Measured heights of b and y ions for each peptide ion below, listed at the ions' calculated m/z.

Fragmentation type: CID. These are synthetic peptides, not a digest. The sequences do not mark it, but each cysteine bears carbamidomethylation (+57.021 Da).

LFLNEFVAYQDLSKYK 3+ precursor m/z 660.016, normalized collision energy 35
261.160 14 b2
263.155 1 y4 2+
310.176 1 y2
319.697 1 y5 2+
374.244 2 b3
377.211 1 y6 2+
438.271 1 y3
441.240 1 y7 2+
488.287 1 b4
522.772 1 y8 2+
525.303 1 y4
558.290 1 y9 2+
607.824 2 y10 2+
617.329 1 b5
638.387 1 y5
681.359 7 y11 2+
745.880 6 y12 2+
753.414 1 y6
764.398 1 b6
802.901 41 y13 2+
834.935 1 b14 2+
859.443 100 y14 2+
863.466 1 b7
881.473 1 y7
916.467 1 b15 2+
932.978 37 y15 2+
1044.536 1 y8
1097.567 1 b9
1115.573 1 y9
1214.642 1 y10
1225.625 1 b10
1340.652 1 b11
1361.710 1 y11
1453.736 1 b12
1490.753 1 y12
1540.768 1 b13
1668.863 1 b14

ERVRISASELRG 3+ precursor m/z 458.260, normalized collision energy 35
173.116 2 y3 2+
193.113 1 b3 2+
232.140 2 y2
237.637 1 y4 2+
271.164 14 b4 2+
281.153 2 y5 2+
286.151 5 b2
345.224 100 y3
360.188 2 y7 2+
371.222 7 b6 2+
385.219 4 b3
406.741 8 b7 2+
450.257 15 b8 2+
474.267 9 y4
494.780 6 y9 2+
514.778 96 b9 2+
541.320 1 b4
544.315 19 y10 2+
561.299 29 y5
571.320 14 b10 2+
622.365 1 y11 2+
632.336 17 y6
649.370 1 b11 2+
654.405 1 b5
719.368 12 y7
741.437 1 b6
812.474 1 b7
832.452 6 y8
899.506 1 b8
1028.548 1 b9

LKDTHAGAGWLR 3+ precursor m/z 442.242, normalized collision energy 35
175.119 3 y1
179.110 1 b3 2+
237.645 1 y3 2+
242.186 11 b2
266.156 1 y4 2+
288.203 4 y2
298.164 12 b5 2+
301.674 2 y5 2+
330.185 1 y6 2+
333.682 16 b6 2+
357.213 18 b3
362.193 6 b7 2+
365.703 9 y7 2+
397.711 14 b8 2+
426.222 4 b9 2+
434.233 17 y8 2+
458.261 2 b4
474.282 5 y3
484.757 33 y9 2+
519.262 3 b10 2+
531.304 26 y4
542.270 100 y10 2+
575.804 3 b11 2+
595.320 13 b5
602.341 11 y5
606.318 59 y11 2+
659.362 41 y6
666.357 1 b6
723.378 1 b7
730.399 22 y7
794.416 1 b8
851.437 1 b9
867.458 1 y8
968.506 1 y9
1037.516 1 b10
1083.533 1 y10

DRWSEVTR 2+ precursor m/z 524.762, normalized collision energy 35
175.119 3 y1
272.135 2 b2
273.127 1 b4 2+
276.167 1 y2
296.158 1 y5 2+
337.648 1 b5 2+
375.235 8 y3
387.182 1 b6 2+
437.706 1 b7 2+
467.249 100 y7 2+
504.278 2 y4
545.247 1 b4
591.310 5 y5
674.289 7 b5
773.358 4 b6
777.389 11 y6
874.405 5 b7

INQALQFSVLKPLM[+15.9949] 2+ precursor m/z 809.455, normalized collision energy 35
228.134 1 b2
279.137 4 y2
356.193 3 b3
376.190 82 y3
402.238 1 y7 2+
427.230 8 b4
504.285 100 y4
539.802 1 y9 2+
540.314 11 b5
596.344 1 y10 2+
617.369 54 y5
621.864 1 b11 2+
668.373 17 b6
670.390 3 b12 2+
695.892 12 y12 2+
716.438 22 y6
726.932 6 b13 2+
752.913 4 y13 2+
803.470 8 y7
815.441 3 b7
902.473 8 b8
950.538 37 y8
1001.541 35 b9
1078.597 26 y9
1114.625 78 b10
1191.681 14 y10
1242.720 69 b11
1262.718 9 y11
1339.773 1 b12
1390.776 2 y12
1452.857 11 b13
1504.819 1 y13

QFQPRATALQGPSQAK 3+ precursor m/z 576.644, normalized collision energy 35
217.124 1 y4 2+
218.150 3 y2
265.650 8 y5 2+
276.134 5 b2
294.161 5 y6 2+
329.177 1 b5 2+
346.208 3 y3
358.190 15 y7 2+
404.193 5 b3
414.732 12 y8 2+
415.219 12 b7 2+
433.241 32 y4
450.738 7 b8 2+
500.775 5 y10 2+
501.246 3 b4
507.280 15 b9 2+
530.293 34 y5
536.293 1 y11 2+
587.315 100 y6
599.820 12 b11 2+
614.344 2 y12 2+
648.346 2 b12 2+
657.347 1 b5
662.870 65 y13 2+
691.862 2 b13 2+
715.373 45 y7
726.900 49 y14 2+
755.892 3 b14 2+
791.410 9 b15 2+
800.434 5 y15 2+
828.457 4 y8
829.432 3 b7
899.495 4 y9
900.469 5 b8
1000.542 1 y10
1013.553 4 b9
1071.579 1 y11
1141.611 1 b10
1198.633 1 b11